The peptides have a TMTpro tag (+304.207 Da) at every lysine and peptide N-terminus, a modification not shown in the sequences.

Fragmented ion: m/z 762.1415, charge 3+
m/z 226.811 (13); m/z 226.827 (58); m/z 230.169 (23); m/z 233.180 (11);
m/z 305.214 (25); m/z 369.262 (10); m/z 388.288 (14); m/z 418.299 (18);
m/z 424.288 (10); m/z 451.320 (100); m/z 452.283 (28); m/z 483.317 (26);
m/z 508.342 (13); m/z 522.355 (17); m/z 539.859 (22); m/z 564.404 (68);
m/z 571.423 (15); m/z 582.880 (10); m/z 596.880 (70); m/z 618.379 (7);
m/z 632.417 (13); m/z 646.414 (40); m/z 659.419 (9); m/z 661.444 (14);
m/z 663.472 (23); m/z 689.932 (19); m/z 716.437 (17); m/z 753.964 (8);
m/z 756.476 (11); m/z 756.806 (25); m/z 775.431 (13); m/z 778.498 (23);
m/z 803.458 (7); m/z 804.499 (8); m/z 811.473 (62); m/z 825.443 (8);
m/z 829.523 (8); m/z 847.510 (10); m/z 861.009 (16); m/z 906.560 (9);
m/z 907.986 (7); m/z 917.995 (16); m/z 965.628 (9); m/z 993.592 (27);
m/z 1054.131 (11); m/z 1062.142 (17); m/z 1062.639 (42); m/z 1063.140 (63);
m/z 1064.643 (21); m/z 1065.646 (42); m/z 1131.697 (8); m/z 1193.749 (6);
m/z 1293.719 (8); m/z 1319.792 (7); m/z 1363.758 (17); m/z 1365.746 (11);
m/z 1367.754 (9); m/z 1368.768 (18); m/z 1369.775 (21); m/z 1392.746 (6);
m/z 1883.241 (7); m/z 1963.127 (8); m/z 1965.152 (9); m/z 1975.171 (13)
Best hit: KVELNVSQDVIK
Certainty: near certain
Modified residues: only the fixed ones; Monoisotopic mass: 2283.3984 Da; Intensity explained: 43%; Cleavages seen: 10 of 11; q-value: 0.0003; Source protein: ATP-dependent Clp protease subunit (clpA, Q6MNG8); Protein's organism: Bdellovibrio bacteriovorus; Precursor neutral mass: 2283.403 Da; Stretches of unproven order: V2-E3
Assigned peaks: 451.320 = y1 | 596.880 = b5^2 | 564.404 = y2 | 811.473 = b9^2 | 646.414 = b6^2 | 993.592 = y6 | 483.317 = b3^2 | 305.214 = whole tag | 778.498 = y4 | 663.472 = y3 | 539.859 = b4^2 | 689.932 = b7^2 | 861.009 = b10^2 | 369.262 = b1^2 | 965.628 = b3 | 906.560 = y5 | 753.964 = b8^2 | 1319.792 = y9

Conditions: The analysed material came from Bdellovibrio bacteriovorus HD100. Experimental condition: strain: HD100 and K-12 MG1655; material: cell pellet; genotype: wild type; medium: Ca/HEPES buffer. The proteins were cleaved with trypsin. Mass spectrometer: Orbitrap Fusion Lumos.